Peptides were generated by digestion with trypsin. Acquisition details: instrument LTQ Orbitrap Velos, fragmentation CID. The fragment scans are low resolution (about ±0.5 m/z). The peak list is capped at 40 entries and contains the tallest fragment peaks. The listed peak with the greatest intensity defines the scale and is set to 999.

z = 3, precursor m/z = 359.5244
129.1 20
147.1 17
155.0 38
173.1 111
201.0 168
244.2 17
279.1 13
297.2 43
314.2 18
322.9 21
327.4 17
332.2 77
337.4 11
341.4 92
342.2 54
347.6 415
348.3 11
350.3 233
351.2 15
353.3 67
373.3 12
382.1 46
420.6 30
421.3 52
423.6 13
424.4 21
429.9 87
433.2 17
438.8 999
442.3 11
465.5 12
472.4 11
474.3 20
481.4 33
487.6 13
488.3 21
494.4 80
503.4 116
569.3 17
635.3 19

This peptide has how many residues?
The peptide has 10 residues.

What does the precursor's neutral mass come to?
The value is 1075.551 Da, the product of (m/z − 1.00728) and 3.

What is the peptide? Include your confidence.
1. AELKDSTGQK | 99%

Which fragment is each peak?
mz,ion
332.2,y3 +GQK
382.1,y7²⁺
438.8,y8²⁺ +L
503.4,y9²⁺ +E
201.0,b2 +AE
322.9,b6²⁺
429.9,y8-H2O²⁺
494.4,y9-H2O²⁺
173.1,a2

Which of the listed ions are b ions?
b2 and b6.

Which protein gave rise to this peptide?
DNA-directed RNA polymerase subunit beta' (rpoC, Q18CF3), residues 193 to 202.

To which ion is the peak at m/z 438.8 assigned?
The peak at m/z 438.8 is y8²⁺: the last 8 residues (LKDSTGQK), charge 2+.

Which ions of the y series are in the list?
y3, y7, y8 and y9.